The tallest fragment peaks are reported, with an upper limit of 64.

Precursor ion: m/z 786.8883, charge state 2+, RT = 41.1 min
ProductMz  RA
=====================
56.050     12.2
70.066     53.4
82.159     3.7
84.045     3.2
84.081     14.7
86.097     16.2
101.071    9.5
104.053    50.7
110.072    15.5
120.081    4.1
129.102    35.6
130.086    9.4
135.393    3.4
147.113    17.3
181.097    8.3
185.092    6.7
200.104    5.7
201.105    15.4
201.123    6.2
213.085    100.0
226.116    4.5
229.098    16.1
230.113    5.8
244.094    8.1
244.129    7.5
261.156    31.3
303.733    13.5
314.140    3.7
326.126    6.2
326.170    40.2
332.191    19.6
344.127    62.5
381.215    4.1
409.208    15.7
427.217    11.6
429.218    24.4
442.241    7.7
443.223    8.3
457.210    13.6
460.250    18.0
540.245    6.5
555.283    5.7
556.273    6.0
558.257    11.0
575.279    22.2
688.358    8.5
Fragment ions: y1 (147.11), y2 (261.16), y3 (332.19), y4 (460.25), y5 (575.28), y6 (688.36), b2 (229.10), b3 (344.13), b4 (457.21), b5 (558.26), y1-H2O (129.10), y1-NH3 (130.09), y2-NH3 (244.13), y4-H2O (442.24), y4-NH3 (443.22), b5-H2O (540.25), a2 (201.11), a4 (429.22), int(PD-CO) (185.09), int(QA) (200.10), int(PD) (213.09), int(TQ) (230.11), int(DQ) (244.09), int(PDL) (326.17), int(PDLT) (427.22), imm. P (70.07), imm. Q-NH3 (84.05), imm. K-NH3 (84.08), imm. L/I (86.10), imm. Q (101.07), imm. M (104.05)
Matches:
  MPDLTQAQIDQANK 99%
Chemical formula: C65H109N19O24S | Mass error: +0.4 ppm | Backbone bonds with an ion: 10 of 13 | Order not shown by the fragments: M1-P2, Q6-Q8

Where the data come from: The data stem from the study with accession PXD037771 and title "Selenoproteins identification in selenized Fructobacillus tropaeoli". Derived from Fructobacillus tropaeoli. Sample conditions: strain: CRL 2034; material: cell-free extract; medium: MRSf; time: 24 h growth; extract: size-exclusion chromatography selenium peak fraction, trypsin digest. Digestion: trypsin. For these measurements the instrument was Q Exactive HF and fragmentation was done by HCD.